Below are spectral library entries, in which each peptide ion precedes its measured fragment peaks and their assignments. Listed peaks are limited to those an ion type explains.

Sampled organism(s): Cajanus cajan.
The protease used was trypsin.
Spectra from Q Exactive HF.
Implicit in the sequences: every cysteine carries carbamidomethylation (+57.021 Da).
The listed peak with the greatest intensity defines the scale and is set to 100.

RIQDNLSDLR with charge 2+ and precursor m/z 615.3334
157.109 3 y1-H2O+
158.093 4 y1-NH3+
175.119 21 y1+
201.124 1 internal LS
244.094 1 internal QD
253.167 4 b2-NH3+
271.176 5 y2-NH3+
288.203 100 y2+
398.253 1 b3+
496.253 5 b4-NH3+
513.278 22 b4+
603.348 1 y5+
606.329 3 parent-H2O++
606.820 10 parent-NH3++
610.295 1 b5-NH3+
627.321 6 b5+
700.365 1 y6-NH3+
717.388 8 y6+
799.445 1 a7+
827.436 1 b7+
924.460 4 b8-H2O+
925.437 17 b8-NH3+
942.463 80 b8+
960.479 2 y8+
1055.551 3 b9+
1073.564 5 y9+
Posterior probability: 99%

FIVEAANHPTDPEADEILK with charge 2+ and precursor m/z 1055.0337
130.087 20 y1-NH3+
147.113 33 y1+
229.118 6 internal VE
233.165 55 a2+
260.197 41 y2+
261.160 52 b2+
298.140 6 internal PEA
300.155 15 internal VEA
316.114 6 internal EAD
360.227 9 b3+
373.281 9 y3+
413.166 18 internal DPEA
489.271 8 b4+
502.327 7 y4+
542.209 26 internal PEADE
560.307 6 b5+
631.342 9 b6+
655.293 19 internal PEADEI
688.389 16 y6+
854.451 18 a8+
882.448 49 b8+
914.483 100 y8+
1178.547 6 b11-NH3+
1195.572 58 b11+
1227.609 75 y11+
1364.670 7 y12+
1478.716 7 y13+
1492.712 6 b14+
1607.723 17 b15+
1736.779 22 b16+
Posterior probability: 99%

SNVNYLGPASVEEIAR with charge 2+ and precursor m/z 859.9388
136.076 7 imm Y
175.119 9 y1+
202.082 23 b2+
214.118 8 internal NV
250.118 3 internal NY-CO
278.113 7 internal NY
301.150 6 b3+
339.202 2 internal LGPA
359.240 6 y3+
377.181 3 internal VNY
391.199 2 internal NYL
415.193 3 b4+
550.261 2 a5+
561.229 2 b5-NH3+
578.257 10 b5+
716.389 3 y6+
803.422 3 y7+
971.516 45 y9+
1028.536 100 y10+
1141.619 51 y11+
1304.686 13 y12+
1418.728 16 y13+
Posterior probability: 99%

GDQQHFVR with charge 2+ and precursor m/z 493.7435
145.061 10 a2+
158.093 12 y1-NH3+
173.056 26 b2+
175.119 100 y1+
274.187 15 y2+
279.662 11 y4++
285.134 10 internal HF
399.208 15 y6-NH3++
421.256 79 y3+
558.316 93 y4+
669.347 13 y5-NH3+
686.374 42 y5+
Posterior probability: 99%

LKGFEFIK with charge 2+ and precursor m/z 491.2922
130.086 42 y1-NH3+
147.113 75 y1+
242.186 7 b2+
260.196 17 y2+
334.139 59 internal GFE
407.265 17 y3+
426.238 7 y7-NH3++
434.750 24 y7++
462.235 4 internal KGFE
481.208 31 internal GFEF
536.305 13 y4+
683.377 7 y5+
694.390 7 a6+
722.385 14 b6+
740.397 100 y6+
868.493 21 y7+
Posterior probability: 99%

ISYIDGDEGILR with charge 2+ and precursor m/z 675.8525
136.076 100 imm Y
158.093 2 y1-NH3+
173.129 7 a2+
175.119 15 y1+
183.113 2 b2-H2O+
187.072 16 internal EG
201.124 9 b2+
223.108 17 internal SY-CO
249.160 25 internal YI-CO
251.103 7 internal SY
277.155 2 internal YI
288.203 3 y2+
346.177 22 b3-H2O+
364.189 2 b3+
458.308 16 y4+
587.353 34 y5+
702.380 4 y6+
759.401 60 y7+
856.415 3 y8-H2O+
857.401 2 y8-NH3+
874.427 93 y8+
987.511 39 y9+
1150.579 21 y10+
1237.608 27 y11+
Posterior probability: 90%